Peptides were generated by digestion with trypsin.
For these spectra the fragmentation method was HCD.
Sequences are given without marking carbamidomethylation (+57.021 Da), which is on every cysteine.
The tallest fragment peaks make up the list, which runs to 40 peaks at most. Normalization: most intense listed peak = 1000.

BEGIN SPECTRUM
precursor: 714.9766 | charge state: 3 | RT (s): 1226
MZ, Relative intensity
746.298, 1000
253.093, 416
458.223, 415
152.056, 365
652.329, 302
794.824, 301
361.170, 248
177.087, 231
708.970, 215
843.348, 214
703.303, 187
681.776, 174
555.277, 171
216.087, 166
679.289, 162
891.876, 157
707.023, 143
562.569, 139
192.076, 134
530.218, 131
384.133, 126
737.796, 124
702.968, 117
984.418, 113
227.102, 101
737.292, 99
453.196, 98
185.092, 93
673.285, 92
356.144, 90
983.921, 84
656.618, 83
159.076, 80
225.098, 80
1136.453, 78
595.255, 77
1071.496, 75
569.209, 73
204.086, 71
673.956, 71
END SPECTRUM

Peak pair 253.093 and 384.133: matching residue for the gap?
The residue matching the gap of 131.040 is methionine (M), residue mass 131.040.

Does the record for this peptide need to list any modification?
No modification to report.

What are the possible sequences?
DHMNASAQGHSPEEPPPPSSA (99%)

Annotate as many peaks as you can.
y(2)-H2O 159.076; y(2) 177.087; int SP 185.092; a(2) 225.098; int PE 227.102; b(2) 253.093; int PEE 356.144; y(4) 361.170; b(3) 384.133; int PEEP 453.196; y(5) 458.223; y(6) 555.277; b(5) 569.209; y(7) 652.329; b(13)^2+ 681.776; precursor-H2O^3+ 708.970; b(14)-H2O^2+ 737.292; b(14)-H2O^2+ M+1 737.796; b(14)^2+ 746.298; b(15)^2+ 794.824; b(16)^2+ 843.348; b(17)^2+ 891.876; b(19)^2+ 983.921; b(19)^2+ M+1 984.418; b(11) 1136.453

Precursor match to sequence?
The m/z should be 714.9764 in theory, so the error is +0.3 ppm.

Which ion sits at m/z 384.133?
The peak at m/z 384.133 comes from b(3), that is, the first 3 residues (DHM), charge 1+.